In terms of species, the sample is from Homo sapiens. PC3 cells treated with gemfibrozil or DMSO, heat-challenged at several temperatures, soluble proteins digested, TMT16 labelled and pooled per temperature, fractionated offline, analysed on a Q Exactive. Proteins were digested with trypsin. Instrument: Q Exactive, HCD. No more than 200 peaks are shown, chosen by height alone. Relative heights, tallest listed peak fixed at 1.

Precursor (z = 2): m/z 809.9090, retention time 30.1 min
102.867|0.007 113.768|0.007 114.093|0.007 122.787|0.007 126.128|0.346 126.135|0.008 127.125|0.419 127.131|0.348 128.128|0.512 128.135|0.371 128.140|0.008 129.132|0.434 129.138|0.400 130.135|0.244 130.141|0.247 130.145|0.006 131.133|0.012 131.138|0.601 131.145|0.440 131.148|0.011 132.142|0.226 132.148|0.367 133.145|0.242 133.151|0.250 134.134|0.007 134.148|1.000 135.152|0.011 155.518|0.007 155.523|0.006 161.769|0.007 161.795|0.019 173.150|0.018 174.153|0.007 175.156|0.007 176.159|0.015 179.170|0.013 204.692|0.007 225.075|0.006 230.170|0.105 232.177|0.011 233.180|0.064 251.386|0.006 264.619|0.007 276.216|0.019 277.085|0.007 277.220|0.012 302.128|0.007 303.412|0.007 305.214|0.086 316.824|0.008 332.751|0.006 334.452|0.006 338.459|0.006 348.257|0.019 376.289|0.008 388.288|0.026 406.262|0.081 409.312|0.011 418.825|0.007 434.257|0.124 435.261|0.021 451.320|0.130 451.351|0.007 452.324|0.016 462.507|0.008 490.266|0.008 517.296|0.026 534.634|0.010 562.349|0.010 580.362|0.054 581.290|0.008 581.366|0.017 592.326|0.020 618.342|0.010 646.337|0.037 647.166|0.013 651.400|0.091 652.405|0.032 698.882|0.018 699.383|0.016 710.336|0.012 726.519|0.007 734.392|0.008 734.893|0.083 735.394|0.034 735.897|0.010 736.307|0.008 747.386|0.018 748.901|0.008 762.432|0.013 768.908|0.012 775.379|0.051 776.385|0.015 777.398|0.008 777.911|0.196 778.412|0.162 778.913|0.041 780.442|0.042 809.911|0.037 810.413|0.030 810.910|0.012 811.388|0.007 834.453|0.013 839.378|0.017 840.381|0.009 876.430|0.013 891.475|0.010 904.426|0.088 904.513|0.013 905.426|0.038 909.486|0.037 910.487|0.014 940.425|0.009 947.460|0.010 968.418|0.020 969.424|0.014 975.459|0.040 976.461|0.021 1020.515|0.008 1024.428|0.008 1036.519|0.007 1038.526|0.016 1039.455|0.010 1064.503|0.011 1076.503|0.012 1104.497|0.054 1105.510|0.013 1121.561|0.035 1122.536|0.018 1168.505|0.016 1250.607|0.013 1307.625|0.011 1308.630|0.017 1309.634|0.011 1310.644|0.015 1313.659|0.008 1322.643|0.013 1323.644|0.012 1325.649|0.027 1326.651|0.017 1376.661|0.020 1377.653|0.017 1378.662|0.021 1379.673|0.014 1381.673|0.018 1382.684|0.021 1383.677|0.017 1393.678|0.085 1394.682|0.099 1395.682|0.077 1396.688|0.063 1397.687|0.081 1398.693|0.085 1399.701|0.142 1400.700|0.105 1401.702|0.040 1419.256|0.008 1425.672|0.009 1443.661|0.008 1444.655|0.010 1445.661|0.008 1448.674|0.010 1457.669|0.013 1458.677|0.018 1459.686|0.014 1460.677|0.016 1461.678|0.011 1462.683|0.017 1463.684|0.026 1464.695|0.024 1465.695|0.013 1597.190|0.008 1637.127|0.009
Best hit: (+304.21)-EM(+15.99)EEEAEK(+304.21)
Confidence: 99%
Molecular formula: C55[13C]14H113N11[15N]4O26S; Theoretical neutral mass: 1617.8053 Da; Precursor error: -1.1 ppm; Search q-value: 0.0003
Fragment assignments:
451.32,y1
580.36,y2
651.40,y3
780.44,y4
909.49,y5
1038.53,y6
434.26,b1
581.29,b2
710.34,b3
839.38,b4
968.42,b5
1039.46,b6
1168.51,b7
562.35,y2-H2O
762.43,y4-H2O
891.48,y5-H2O
1020.52,y6-H2O
1121.56,y7-CH4SO
517.30,b2-CH4SO
646.34,b3-CH4SO
775.38,b4-CH4SO
904.43,b5-CH4SO
975.46,b6-CH4SO
1104.50,b7-CH4SO
406.26,a1
811.39,a4
940.43,a5
777.91,precursor-CH4SO++
809.91,precursor++
305.21,tag ion
126.13,tag reporter
126.14,tag reporter
127.13,tag reporter
127.13,tag reporter
128.13,tag reporter
128.14,tag reporter
128.14,tag reporter
129.13,tag reporter
129.14,tag reporter
130.14,tag reporter
130.14,tag reporter
130.15,tag reporter
131.13,tag reporter
131.14,tag reporter
131.15,tag reporter
131.15,tag reporter
132.14,tag reporter
132.15,tag reporter
133.15,tag reporter
133.15,tag reporter
134.15,tag reporter
135.15,tag reporter
435.26,b1 13C
452.32,y1 13C
581.37,y2 13C
652.41,y3 13C
776.39,b4-CH4SO 13C
778.41,precursor-CH4SO++ 13C
778.91,precursor-CH4SO++ 13C2
810.41,precursor++ 13C
810.91,precursor++ 13C2
840.38,b4 13C
905.43,b5-CH4SO 13C
910.49,y5 13C
969.42,b5 13C
976.46,b6-CH4SO 13C
1105.51,b7-CH4SO 13C